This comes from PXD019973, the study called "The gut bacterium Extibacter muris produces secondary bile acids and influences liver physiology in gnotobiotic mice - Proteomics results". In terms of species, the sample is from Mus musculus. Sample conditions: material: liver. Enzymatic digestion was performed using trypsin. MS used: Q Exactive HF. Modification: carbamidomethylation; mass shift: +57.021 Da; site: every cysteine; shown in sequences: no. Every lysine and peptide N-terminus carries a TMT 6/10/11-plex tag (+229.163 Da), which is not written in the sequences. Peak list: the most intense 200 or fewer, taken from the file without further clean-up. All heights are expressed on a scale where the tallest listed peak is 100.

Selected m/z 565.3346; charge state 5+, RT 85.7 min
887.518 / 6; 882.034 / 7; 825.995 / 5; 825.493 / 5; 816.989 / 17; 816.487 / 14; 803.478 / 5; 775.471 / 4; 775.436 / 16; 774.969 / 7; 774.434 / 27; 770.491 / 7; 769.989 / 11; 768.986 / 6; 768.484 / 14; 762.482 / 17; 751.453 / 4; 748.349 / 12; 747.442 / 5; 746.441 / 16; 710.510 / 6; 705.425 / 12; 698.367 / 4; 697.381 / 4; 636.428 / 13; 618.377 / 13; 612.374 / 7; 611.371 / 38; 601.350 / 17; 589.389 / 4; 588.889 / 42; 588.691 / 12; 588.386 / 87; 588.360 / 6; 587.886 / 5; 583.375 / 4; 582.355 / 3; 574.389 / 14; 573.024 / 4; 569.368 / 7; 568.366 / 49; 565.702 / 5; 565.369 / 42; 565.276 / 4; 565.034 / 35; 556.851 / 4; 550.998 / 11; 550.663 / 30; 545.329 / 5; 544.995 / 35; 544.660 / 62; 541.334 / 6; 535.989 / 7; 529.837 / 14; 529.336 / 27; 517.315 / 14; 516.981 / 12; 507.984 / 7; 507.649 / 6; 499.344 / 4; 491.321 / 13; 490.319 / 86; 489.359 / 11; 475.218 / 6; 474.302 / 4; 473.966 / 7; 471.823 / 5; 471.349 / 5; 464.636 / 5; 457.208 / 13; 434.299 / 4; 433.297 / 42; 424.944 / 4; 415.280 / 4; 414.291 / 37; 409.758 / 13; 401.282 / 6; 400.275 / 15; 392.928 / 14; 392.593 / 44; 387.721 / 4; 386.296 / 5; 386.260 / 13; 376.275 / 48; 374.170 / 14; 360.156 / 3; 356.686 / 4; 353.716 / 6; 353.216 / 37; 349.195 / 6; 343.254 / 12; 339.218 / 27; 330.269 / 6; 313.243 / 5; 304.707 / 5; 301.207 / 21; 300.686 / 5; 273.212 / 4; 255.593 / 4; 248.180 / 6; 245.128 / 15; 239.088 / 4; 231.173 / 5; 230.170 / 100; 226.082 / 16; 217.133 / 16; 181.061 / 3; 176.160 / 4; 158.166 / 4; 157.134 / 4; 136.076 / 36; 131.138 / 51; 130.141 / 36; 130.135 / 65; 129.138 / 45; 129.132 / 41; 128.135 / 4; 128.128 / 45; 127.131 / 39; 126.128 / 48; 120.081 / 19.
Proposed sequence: ALPGHLKPFETLLSQNQGGK
Match probability: 0.99
PTMs: only the fixed ones
Chemical formula: C120[13C]12H215N30[15N]3O34
Theoretical neutral mass: 2821.6423 Da
Error: -2.0 ppm
Bond coverage: 15 of 19
Residues whose order the peaks leave open: P3-G4, L13-N16
Labelled peaks:
intact tag: 230.170
b7²⁺: 588.386
y3: 490.319
reporter ion: 130.135
reporter ion: 131.138
b4: 568.366
reporter ion: 126.128
y1: 376.275
reporter ion: 129.138
reporter ion: 128.128
b7³⁺: 392.593
b7²⁺ isotope: 588.889
y2: 433.297
reporter ion: 129.132
reporter ion: 127.131
b5²⁺: 353.216
b2: 414.291
reporter ion: 130.141
b11³⁺: 550.663
b1: 301.207
F immonium: 120.081
b11-H2O²⁺ isotope: 816.989
internal PGHLK: 762.482
y4-NH3: 601.350
internal PF-CO: 217.133
internal PF: 245.128
b7³⁺ isotope: 392.928
b11-H2O²⁺: 816.487
b10³⁺ isotope: 517.315
internal PFE: 374.170
b6²⁺: 409.758
y3 isotope: 491.321
y4: 618.377
b5: 705.425
b10³⁺: 516.981
b12³⁺ isotope: 588.691
b11³⁺ isotope: 550.998
b9³⁺: 473.966
b12²⁺: 882.034
b10²⁺: 774.969
b4 isotope: 569.368
b5²⁺ isotope: 353.716
b12³⁺: 588.360
internal PFET: 475.218
b11²⁺: 825.493
a2: 386.296
b11²⁺ isotope: 825.995
internal LK: 471.349
intact tag isotope: 231.173
b7²⁺ 2nd isotope: 589.389
b10²⁺ isotope: 775.471
b8³⁺: 424.944
b9³⁺ isotope: 474.302
y2 isotope: 434.299
a1: 273.212
reporter ion: 128.135